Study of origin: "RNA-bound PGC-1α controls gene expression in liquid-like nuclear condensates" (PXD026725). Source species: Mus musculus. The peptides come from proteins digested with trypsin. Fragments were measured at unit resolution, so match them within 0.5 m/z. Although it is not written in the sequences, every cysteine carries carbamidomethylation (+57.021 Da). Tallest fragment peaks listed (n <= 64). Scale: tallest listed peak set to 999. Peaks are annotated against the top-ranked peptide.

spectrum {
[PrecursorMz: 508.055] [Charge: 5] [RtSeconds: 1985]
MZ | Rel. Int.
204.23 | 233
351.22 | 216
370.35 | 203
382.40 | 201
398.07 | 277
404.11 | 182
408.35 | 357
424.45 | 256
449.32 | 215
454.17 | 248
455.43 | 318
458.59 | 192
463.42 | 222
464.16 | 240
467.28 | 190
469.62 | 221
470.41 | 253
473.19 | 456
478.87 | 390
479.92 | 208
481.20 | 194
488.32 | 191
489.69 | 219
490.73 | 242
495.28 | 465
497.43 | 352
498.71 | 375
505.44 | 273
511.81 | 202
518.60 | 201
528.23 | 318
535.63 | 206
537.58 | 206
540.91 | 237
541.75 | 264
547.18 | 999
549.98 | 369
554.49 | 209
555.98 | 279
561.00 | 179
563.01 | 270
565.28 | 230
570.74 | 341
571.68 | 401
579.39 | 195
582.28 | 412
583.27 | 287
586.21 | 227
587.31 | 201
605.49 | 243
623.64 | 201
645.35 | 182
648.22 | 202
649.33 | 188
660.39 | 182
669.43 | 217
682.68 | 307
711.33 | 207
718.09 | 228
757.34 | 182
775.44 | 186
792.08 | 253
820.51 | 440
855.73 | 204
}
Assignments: 204.23 = y2 +GK, 351.22 = y3 +F, 408.35 = y4 +G, 495.28 = y5 +S, 582.28 = y6 +S, 669.43 = y7 +S, 586.21 = b5, 682.68 = b12^2, 455.43 = b12^3, 718.09 = b13^2 +A, 528.23 = b14^3 +F, 547.18 = b15^3 +G, 855.73 = b16^2 +A, 570.74 = b16^3 or b10^2
Candidate: KEEAKLPQQSHSAFGAASSSSGFGK - 99%
Modifications: none; Molecular formula: C109H170N32O38; Theoretical neutral mass: 2535.2354 Da; Backbone bonds with an ion: 12 of 24; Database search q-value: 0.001; Source protein: ATP-dependent RNA helicase DDX42 (Ddx42, Q810A7); Taxon: Mus musculus; Residues the ladder does not order: K1-K5, L6-S12, A17-S18, G24-K25